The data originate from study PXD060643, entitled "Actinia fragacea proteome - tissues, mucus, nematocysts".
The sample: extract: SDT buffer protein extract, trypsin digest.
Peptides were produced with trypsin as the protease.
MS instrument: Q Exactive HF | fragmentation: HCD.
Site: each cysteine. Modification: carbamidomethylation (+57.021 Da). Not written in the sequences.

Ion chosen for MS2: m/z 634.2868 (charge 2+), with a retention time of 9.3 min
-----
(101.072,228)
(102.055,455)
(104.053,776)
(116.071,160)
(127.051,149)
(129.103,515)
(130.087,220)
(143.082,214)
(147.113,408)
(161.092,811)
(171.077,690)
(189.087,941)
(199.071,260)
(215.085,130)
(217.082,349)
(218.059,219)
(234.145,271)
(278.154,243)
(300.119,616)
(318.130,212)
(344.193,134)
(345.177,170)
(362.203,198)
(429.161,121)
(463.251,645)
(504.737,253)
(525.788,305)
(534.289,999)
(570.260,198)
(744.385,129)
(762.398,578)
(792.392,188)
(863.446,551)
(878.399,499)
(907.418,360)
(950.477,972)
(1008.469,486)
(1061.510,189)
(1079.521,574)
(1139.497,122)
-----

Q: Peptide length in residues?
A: Residues: 11.

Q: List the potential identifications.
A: GAMTDEKQEMK
Estimated confidence: secure

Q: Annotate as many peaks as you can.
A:
a(2)	101.072
immonium E	102.055
immonium M	104.053
y(1)-18	129.103
y(1)-17	130.087
y(1)	147.113
y(2)	278.154
y(8)^2	504.737
y(9)^2	570.260
y(6)	792.392
y(7)	907.418
y(8)	1008.469

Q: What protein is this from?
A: Dynactin subunit 2-B-like (LOC116301145, A0A6P8IH23, Actinia tenebrosa), residues 123 to 133.